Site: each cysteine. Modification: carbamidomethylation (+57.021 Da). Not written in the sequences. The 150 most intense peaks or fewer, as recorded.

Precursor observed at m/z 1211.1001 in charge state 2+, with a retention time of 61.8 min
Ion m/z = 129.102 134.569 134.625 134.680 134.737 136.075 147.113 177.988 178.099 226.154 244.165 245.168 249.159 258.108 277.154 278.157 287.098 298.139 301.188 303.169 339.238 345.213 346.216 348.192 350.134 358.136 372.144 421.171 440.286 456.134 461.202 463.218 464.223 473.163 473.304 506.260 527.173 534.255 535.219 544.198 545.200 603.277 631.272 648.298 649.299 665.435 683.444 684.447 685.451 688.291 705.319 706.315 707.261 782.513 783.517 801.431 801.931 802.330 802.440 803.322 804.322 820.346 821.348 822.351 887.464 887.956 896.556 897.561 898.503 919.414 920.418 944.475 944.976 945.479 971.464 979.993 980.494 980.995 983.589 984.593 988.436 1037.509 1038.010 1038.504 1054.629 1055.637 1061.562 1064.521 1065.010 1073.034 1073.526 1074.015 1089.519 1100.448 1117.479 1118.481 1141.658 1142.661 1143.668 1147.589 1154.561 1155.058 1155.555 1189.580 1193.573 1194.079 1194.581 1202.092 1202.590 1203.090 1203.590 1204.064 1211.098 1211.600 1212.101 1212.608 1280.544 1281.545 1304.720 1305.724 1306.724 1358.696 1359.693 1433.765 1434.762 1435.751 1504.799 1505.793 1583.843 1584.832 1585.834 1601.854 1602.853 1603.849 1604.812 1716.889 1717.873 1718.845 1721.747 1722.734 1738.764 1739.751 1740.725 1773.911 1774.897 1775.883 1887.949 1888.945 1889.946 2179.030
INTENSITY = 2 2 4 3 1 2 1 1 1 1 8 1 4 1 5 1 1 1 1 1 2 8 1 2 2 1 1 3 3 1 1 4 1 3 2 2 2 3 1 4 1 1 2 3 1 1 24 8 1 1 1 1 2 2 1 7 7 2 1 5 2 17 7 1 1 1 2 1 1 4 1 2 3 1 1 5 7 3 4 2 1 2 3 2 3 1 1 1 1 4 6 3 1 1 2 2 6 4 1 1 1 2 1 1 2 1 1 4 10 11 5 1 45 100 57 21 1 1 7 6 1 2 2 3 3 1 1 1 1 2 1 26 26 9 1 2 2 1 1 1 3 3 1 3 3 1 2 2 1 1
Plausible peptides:
- IYADANGDPAEYSASNVPLKTPK, probability 99%
Formula: C107H165N27O37
Error: -0.1 ppm
Intensity explained: 88%
Precursor neutral mass: 2420.186 Da
Peak assignments: y1-H2O = 129.10, immonium Y = 136.08, y1 = 147.11, y2-H2O = 226.15, y2 = 244.17, y2 13C = 245.17, a2 = 249.16, internal ADA = 258.11, b2 = 277.15, b2 13C = 278.16, internal NGD = 287.10, internal PAE = 298.14, internal PLK = 339.24, y3 = 345.21, y3 13C = 346.22, b3 = 348.19, internal YAD = 350.13, internal DANG = 358.14, internal YADA = 421.17, internal PLKT = 440.29, internal PAEY = 461.20, b4 = 463.22, b4 13C = 464.22, y4 = 473.30, a5 = 506.26, b5 = 534.26, b6-NH3 = 631.27, b6 = 648.30, b6 13C = 649.30, y6-H2O = 665.44, y6 = 683.44, y6 13C = 684.45, y6 13C2 = 685.45, b7-NH3 = 688.29, b7 = 705.32, y7 = 782.51, y7 13C = 783.52, y15^2 = 801.43, y15^2 13C = 801.93, b8-H2O = 802.33, y15^2 13C2 = 802.44, b8-NH3 = 803.32, b8-NH3 13C = 804.32, b8 = 820.35, b8 13C = 821.35, b8 13C2 = 822.35, y8 = 896.56, y8 13C = 897.56, y18^2 = 944.48, y18^2 13C = 944.98, y18^2 13C2 = 945.48, y19^2 = 979.99, y19^2 13C = 980.49, y19^2 13C2 = 981.00, y9 = 983.59, y9 13C = 984.59, b10 = 988.44, y20^2 = 1037.51, y20^2 13C = 1038.01, y20^2 13C2 = 1038.50, y10 = 1054.63, y10 13C = 1055.64, y21-NH3^2 = 1064.52, y21^2 = 1073.03, b21^2 = 1089.52, b11-NH3 = 1100.45, b11 = 1117.48, b11 13C = 1118.48, y11 = 1141.66, y11 13C = 1142.66, y11 13C2 = 1143.67, y22^2 = 1154.56, y22^2 13C = 1155.06, y22^2 13C2 = 1155.56, prec-H2O^2 = 1202.09, prec-NH3^2 = 1202.59, prec-NH3^2 13C = 1203.09, prec-NH3^2 13C2 = 1203.59, prec^2 = 1211.10, prec^2 13C = 1211.60, prec^2 13C2 = 1212.10, prec^2 13C3 = 1212.61, b12 = 1280.54, b12 13C = 1281.55, y12 = 1304.72, y12 13C = 1305.72, y12 13C2 = 1306.72, y13 = 1433.77, y13 13C = 1434.76, y14 = 1504.80, y14 13C = 1505.79, y15-H2O = 1583.84, y15-NH3 = 1584.83, y15-NH3 13C = 1585.83, y15 = 1601.85, y15 13C = 1602.85, y15 13C2 = 1603.85, y16 = 1716.89, b17 = 1738.76, y17 = 1773.91, y18 = 1887.95, y18 13C = 1888.95, y18 13C2 = 1889.95

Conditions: The protease used was trypsin. The spectra come from Orbitrap Exploris 480, and fragmentation was by HCD.